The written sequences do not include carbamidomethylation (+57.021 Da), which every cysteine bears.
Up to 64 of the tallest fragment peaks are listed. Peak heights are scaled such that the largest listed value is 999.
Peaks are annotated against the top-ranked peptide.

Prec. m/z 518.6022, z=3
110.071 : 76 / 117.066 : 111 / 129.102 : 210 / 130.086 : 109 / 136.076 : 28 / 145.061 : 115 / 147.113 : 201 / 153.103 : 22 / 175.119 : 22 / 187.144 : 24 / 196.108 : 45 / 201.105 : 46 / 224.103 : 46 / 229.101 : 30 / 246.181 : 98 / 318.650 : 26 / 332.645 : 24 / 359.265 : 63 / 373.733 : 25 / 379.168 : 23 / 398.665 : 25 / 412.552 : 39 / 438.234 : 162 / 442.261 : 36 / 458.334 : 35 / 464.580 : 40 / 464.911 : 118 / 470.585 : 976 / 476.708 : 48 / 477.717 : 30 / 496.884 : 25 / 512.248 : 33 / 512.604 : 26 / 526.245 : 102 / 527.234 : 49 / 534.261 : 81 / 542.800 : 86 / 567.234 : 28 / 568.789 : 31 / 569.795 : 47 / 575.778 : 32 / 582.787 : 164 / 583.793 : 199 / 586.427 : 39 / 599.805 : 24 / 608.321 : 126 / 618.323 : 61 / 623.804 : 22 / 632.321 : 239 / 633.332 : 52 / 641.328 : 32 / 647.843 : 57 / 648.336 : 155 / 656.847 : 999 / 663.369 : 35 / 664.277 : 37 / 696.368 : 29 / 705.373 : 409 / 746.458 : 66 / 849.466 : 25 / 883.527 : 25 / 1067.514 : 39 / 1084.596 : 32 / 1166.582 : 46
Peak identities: y11^2 (656.847) | y12^3 (470.585) | y12^2 (705.373) | y1-H2O (129.102) | y1 (147.113) | y11^3 (438.234) | y11-NH3^2 (648.336) | y10^2 (608.321) | b2 (145.061) | a2 (117.066) | y1-NH3 (130.086) | y2 (246.181) | y9^2 (542.800) | H immonium (110.071) | y6 (746.458) | y3 (359.265) | y11-H2O^2 (647.843) | b3-H2O (224.103) | internal PM-CO (201.105) | y5 (586.427) | y7^2 (442.261) | y4 (458.334) | y9 (1084.596) | internal PM (229.101) | y12-H2O^2 (696.368) | internal PMSNH (567.234) | p-H2O^3 (512.604) | y6^2 (373.733) | y7 (883.527) | y10-NH3^2 (599.805)
Top hit: GSPPMSNHCKVLVK - 0.99
Modified residues: only the fixed ones | Calculated monoisotopic mass: 1552.7854 Da | Neutral mass: 1552.785 Da

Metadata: Sample conditions: run type: standard. Fragmentation mode: HCD. No biological sample was used; the peptides were synthesised.